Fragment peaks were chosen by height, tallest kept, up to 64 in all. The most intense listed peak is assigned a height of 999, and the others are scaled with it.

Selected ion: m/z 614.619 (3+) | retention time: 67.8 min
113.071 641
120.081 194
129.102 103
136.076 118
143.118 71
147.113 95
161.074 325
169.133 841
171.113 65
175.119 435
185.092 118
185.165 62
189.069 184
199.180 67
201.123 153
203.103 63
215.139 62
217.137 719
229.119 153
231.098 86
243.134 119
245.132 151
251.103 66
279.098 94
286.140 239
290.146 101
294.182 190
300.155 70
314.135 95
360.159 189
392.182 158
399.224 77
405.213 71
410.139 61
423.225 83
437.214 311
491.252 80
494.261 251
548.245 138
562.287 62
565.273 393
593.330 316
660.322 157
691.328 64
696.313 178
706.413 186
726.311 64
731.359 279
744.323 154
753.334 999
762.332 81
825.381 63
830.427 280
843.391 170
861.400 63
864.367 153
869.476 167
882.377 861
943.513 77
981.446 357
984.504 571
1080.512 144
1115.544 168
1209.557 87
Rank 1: GMTTELEVVEGMQFDR (prob. 99%)
Formula: C77H124N20O28S2
Backbone bonds with an ion: 11 of 15
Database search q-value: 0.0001
Protein match: Chaperonin GroEL (groL, A0A857DKG4)
Protein positions: 180-195
Species: Dehalobacter restrictus
Annotation:
113.071 641 ?
120.081 194 immonium F
129.102 103 ?
136.076 118 ?
143.118 71 ?
147.113 95 ?
161.074 325 a2
169.133 841 ?
171.113 65 ?
175.119 435 y1
185.092 118 int TT-H2O
185.165 62 ?
189.069 184 b2
199.180 67 ?
201.123 153 int EV-CO
203.103 63 int TT
215.139 62 int EL-CO
217.137 719 ?
229.119 153 int EV
231.098 86 int TE
243.134 119 int EL
245.132 151 ?
251.103 66 ?
279.098 94 ?
286.140 239 int VEG
290.146 101 y2
294.182 190 ?
300.155 70 ?
314.135 95 ?
360.159 189 ?
392.182 158 ?
399.224 77 ?
405.213 71 ?
410.139 61 ?
423.225 83 ?
437.214 311 y3
491.252 80 ?
494.261 251 ?
548.245 138 y4-NH3
562.287 62 ?
565.273 393 y4
593.330 316 ?
660.322 157 ?
691.328 64 ?
696.313 178 y5
706.413 186 ?
726.311 64 ?
731.359 279 ?
744.323 154 b7-H2O
753.334 999 y6
762.332 81 b7
825.381 63 ?
830.427 280 ?
843.391 170 b8-H2O
861.400 63 b8
864.367 153 y7-H2O
869.476 167 ?
882.377 861 y7
943.513 77 ?
981.446 357 y8
984.504 571 ?
1080.512 144 y9
1115.544 168 ?
1209.557 87 y10
Another precursor seems to contribute: LMDYIVAEFK/2 at m/z 614.82, with 147.113 -> y1 | 245.132 -> b2 | 294.182 -> y2 | 360.159 -> b3 | 423.225 -> y3 | 494.261 -> y4 | 593.330 -> y5 | 706.413 -> y6 | 869.476 -> y7 | 984.504 -> y8 | 1115.544 -> y9

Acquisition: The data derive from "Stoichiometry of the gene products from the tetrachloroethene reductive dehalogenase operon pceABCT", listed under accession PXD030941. Sample from Dehalobacter restrictus. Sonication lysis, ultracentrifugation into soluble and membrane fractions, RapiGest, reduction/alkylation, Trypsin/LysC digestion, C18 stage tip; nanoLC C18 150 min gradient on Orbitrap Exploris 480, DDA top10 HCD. Protein digestion was performed with trypsin. Run on Orbitrap Exploris 480, fragmented with HCD.